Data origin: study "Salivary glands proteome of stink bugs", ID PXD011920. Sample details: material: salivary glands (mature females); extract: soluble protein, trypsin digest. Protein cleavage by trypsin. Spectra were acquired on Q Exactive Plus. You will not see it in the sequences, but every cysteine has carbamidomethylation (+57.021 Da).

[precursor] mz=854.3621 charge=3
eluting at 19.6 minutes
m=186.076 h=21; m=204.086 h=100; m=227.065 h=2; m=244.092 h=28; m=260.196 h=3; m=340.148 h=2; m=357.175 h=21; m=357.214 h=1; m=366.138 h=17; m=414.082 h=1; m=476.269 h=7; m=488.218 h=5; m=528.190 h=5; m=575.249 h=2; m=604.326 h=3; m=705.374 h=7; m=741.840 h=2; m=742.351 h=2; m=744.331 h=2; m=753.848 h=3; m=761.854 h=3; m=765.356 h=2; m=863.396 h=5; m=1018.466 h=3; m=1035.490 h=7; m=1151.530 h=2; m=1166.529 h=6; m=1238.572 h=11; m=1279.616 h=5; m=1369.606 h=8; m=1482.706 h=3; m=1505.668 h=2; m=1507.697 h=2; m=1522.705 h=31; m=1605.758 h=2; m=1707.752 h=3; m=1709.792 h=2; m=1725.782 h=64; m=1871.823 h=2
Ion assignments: y2 = 260.196, y4 = 476.269, y5 = 604.326, y6 = 705.374, y9 = 1035.490, y10 = 1166.529, y11 = 1279.616, b2 = 244.092, b3 = 357.175, b4 = 488.218, b5 = 575.249, y9-NH3 = 1018.466, b2-NH3 = 227.065, b3-NH3 = 340.148, oxonium HexNAc-H2O = 186.076, oxonium HexNAc = 204.086, oxonium HexHexNAc = 366.138, oxonium Hex2HexNAc = 528.190, Y0^2 = 761.854, Y1^2 = 863.396, Y0 = 1522.705, Y1 = 1725.782, Y1+Fuc = 1871.823
Putative peptide: DQLMSN[Glycan:HexNAc2Hex3Fuc1]ETQSEIK [0.90]
Elemental formula: C101H169N19O55S; Calculated monoisotopic mass: 2560.0732 Da; Precursor error: -3.4 ppm; Observed mass: 2560.064 Da